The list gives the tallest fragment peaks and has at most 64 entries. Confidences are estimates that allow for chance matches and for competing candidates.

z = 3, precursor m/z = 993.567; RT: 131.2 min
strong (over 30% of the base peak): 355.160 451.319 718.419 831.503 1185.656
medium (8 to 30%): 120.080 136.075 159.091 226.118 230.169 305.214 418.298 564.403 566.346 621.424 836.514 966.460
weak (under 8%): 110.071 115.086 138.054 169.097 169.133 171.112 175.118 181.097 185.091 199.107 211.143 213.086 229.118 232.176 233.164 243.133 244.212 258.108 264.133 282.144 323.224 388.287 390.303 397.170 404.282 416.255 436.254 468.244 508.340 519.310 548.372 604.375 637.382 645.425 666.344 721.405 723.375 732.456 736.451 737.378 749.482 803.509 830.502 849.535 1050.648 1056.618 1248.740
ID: [+304.2071]-LWNLPQELFAVDPTTISQGLK[+304.2071] (prob. 99%)
PTMs: a TMTpro tag on the N-terminus and a TMTpro tag on K21
Calculated monoisotopic mass: 2977.6774 Da
Intensity explained: 72%
Backbone bonds with an ion: 13 of 20
Taxon: Mus musculus
Measured neutral mass: 2977.679 Da
Residues whose order the peaks leave open: P5-Q6, L8-D12, P13-T14, T15-I16
Marked peaks:
| m/z | ion |
|---|---|
| 120.080 | immonium F |
| 159.091 | immonium W |
| 171.112 | internal AV |
| 181.097 | internal PT-H2O |
| 185.091 | internal DP-CO |
| 199.107 | internal PT |
| 211.143 | internal LP |
| 213.086 | internal DP |
| 226.118 | internal PQ |
| 243.133 | internal EL |
| 258.108 | internal QE |
| 305.214 | intact tag |
| 355.160 | internal PQE |
| 390.303 | a1 |
| 418.298 | b1 |
| 451.319 | y1 |
| 468.244 | internal LPQE |
| 564.403 | y2 |
| 604.375 | b2 |
| 621.424 | y3 |
| 718.419 | b3 |
| 732.456 | y4-NH3 |
| 749.482 | y4 |
| 803.509 | a4 |
| 831.503 | b4 |
| 836.514 | y5 |
| 1050.648 | y7 |
| 1056.618 | b6 |
| 1185.656 | b7 |
| 1248.740 | y9 |

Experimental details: The sample derives from Mus musculus. Experimental condition: material: chondrocytes; extract: total protein (unenriched); fraction: 10. Protease used: trypsin. The peptides were measured on Orbitrap Fusion Lumos.